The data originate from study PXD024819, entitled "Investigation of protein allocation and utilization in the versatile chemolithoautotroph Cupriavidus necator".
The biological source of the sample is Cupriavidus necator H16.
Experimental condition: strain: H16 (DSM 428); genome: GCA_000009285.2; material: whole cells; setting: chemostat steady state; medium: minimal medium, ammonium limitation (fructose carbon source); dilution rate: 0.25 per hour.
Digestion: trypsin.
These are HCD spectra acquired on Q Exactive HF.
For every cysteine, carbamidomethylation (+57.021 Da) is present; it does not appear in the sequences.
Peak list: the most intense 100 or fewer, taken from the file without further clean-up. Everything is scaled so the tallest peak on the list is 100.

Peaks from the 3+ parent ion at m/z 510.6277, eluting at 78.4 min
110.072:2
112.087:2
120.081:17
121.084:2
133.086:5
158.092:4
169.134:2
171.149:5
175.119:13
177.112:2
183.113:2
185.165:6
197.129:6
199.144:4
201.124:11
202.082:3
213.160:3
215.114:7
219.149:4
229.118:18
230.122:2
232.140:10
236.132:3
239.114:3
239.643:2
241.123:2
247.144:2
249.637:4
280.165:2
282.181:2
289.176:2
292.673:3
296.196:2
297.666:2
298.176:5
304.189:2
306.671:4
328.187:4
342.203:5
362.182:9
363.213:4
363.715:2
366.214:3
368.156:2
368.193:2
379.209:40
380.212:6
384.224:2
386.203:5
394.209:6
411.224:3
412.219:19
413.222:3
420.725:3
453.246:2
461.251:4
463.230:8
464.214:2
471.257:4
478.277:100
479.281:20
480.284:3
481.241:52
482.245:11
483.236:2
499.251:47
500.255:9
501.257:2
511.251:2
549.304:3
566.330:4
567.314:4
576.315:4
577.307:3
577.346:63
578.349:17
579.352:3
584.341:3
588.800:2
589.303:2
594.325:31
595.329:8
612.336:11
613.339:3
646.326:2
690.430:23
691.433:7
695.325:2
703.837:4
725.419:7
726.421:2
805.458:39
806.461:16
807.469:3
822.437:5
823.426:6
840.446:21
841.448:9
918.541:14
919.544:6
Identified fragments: {"112.087": "Imm-R-17", "120.081": "Imm-F", "121.084": "Imm-F isotope", "158.092": "y1-17", "169.134": "a2", "171.149": "VV-28 internal", "175.119": "y1", "183.113": "SL-18 internal", "185.165": "LV-28 internal", "197.129": "b2", "199.144": "VV internal", "201.124": "SL internal", "202.082": "NS internal", "213.160": "LV internal", "215.114": "y2-17", "219.149": "VF-28 internal", "229.118": "LD internal", "230.122": "LD internal isotope", "232.140": "y2", "239.643": "y4^2+", "247.144": "VF internal", "280.165": "b3-18", "289.176": "y5^2+", "298.176": "b3", "328.187": "DLV internal", "342.203": "LLD internal", "362.182": "y3-17", "379.209": "y3", "380.212": "y3 isotope", "384.224": "a4", "394.209": "b4-18", "412.219": "b4", "413.222": "b4 isotope", "461.251": "y4-17", "471.257": "a5", "478.277": "y4", "479.281": "y4 isotope", "480.284": "y4 2nd isotope", "481.241": "b5-18", "482.245": "b5-18 isotope", "499.251": "b5", "500.255": "b5 isotope", "501.257": "b5 2nd isotope", "577.346": "y5", "578.349": "y5 isotope", "579.352": "y5 2nd isotope", "584.341": "a6", "594.325": "b6-18", "595.329": "b6-18 isotope", "612.336": "b6", "613.339": "b6 isotope", "690.430": "y6", "691.433": "y6 isotope", "725.419": "b7", "726.421": "b7 isotope", "805.458": "y7", "806.461": "y7 isotope", "807.469": "y7 2nd isotope", "822.437": "b8-18", "823.426": "b8-17", "840.446": "b8", "841.448": "b8 isotope", "918.541": "y8", "919.544": "y8 isotope"}
Putative IDs: {"(+26)-LGTNSLLDLVVFGR": "probable"}
Modifications: an acetaldehyde adduct on the N-terminus
Calculated monoisotopic mass: 1528.8613 Da
Precursor error: -0.0 ppm
Intensity explained: 89%
Cleavages seen: 12 of 13
Source protein: Succinate dehydrogenase flavoprotein subunit (sdhA, Q0K8F9)
Measured neutral mass: 1528.861 Da
Order taken from the database: L1-G2